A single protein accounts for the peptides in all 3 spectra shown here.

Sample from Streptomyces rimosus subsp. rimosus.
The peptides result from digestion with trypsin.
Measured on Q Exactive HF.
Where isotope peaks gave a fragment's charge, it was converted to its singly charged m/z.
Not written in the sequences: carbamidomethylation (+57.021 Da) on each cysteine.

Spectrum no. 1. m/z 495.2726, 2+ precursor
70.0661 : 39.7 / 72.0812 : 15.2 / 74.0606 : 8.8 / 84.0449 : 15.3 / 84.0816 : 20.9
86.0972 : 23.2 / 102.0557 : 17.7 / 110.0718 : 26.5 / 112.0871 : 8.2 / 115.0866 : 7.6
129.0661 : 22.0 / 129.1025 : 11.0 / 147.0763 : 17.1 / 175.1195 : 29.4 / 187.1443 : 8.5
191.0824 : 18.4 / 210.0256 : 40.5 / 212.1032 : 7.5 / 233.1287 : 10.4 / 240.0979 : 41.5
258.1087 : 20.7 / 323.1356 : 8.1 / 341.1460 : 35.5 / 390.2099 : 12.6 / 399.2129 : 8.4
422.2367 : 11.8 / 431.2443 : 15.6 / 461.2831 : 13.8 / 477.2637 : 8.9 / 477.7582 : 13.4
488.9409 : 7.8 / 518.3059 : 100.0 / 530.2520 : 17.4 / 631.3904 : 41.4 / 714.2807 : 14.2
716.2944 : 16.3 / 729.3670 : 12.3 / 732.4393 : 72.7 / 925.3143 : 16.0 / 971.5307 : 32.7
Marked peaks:
518.31	y5
732.44	y7
240.10	b2-H2O
631.39	y6
341.15	b3-H2O
86.10	imm. L/I
84.08	imm. K-NH3
258.11	b2
102.06	a1
84.04	imm. E-H2O
461.28	y4
422.24	y8-NH3^2
129.10	y1-H2O
74.06	imm. T
112.09	imm. R-NH3
Top candidate: EQTLGGTRK (99%)

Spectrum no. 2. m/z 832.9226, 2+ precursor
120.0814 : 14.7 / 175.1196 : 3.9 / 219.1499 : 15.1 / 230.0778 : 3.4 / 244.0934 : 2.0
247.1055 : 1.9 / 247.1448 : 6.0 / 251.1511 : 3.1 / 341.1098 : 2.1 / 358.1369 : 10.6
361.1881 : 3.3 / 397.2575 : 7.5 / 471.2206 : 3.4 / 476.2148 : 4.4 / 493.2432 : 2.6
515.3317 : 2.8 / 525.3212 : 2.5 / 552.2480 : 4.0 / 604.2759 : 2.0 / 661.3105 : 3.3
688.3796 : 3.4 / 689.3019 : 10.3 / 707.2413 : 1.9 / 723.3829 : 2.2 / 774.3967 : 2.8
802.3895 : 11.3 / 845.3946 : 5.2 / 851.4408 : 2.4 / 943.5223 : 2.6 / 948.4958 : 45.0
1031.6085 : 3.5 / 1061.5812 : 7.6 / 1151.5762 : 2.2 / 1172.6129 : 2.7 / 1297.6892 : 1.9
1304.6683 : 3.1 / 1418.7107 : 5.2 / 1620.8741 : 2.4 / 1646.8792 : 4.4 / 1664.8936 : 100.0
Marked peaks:
948.50	y7
219.15	a2
120.08	imm. F
802.39	internal PYYQHI
358.14	internal NDQ
689.30	internal PYYQH
1061.58	y8
397.26	y3
247.14	b2
1418.71	y11
476.21	b4
552.25	internal PYYQ
471.22	internal NDQL
688.38	y5
361.19	b3
1304.67	y10
1172.61	y9-NH3
525.32	y4
851.44	y6
604.28	b5
Top candidate: FVNDQLPYYQHIK (99%)

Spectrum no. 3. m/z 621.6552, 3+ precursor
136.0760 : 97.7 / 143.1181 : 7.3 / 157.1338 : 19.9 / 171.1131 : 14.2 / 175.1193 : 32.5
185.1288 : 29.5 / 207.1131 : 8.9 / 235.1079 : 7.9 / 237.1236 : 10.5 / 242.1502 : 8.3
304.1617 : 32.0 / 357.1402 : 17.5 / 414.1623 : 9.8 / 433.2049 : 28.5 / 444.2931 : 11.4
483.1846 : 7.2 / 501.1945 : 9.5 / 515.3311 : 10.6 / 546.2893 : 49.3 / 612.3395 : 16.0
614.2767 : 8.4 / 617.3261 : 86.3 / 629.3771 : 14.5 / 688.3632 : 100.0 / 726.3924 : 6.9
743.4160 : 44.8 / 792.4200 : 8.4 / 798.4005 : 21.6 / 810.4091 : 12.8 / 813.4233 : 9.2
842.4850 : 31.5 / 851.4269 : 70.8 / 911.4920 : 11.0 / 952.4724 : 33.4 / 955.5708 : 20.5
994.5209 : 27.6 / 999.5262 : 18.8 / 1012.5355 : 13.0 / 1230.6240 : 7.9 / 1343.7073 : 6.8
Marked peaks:
688.36	y6
136.08	imm. Y
617.33	y5
851.43	y7
546.29	y4
952.47	y8
175.12	y1
304.16	y2
185.13	b2
433.20	y3
994.52	b11-H2O
798.40	b9
157.13	a2
357.14	internal PSGD
1012.54	b11
911.49	b10
207.11	internal YA-CO
235.11	internal YA
Top candidate: LALSGPSGDLTYAALEER (99%)

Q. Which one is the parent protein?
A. Long-chain-fatty-acid--CoA ligase (lcfB1, A0ABY3YSN3).

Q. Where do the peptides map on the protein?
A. LALSGPSGDLTYAALEER (46-63), FVNDQLPYYQHIK (492-504), EQTLGGTRK (527-535).

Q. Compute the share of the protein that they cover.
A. 6% of the protein: 40 of 644 residues.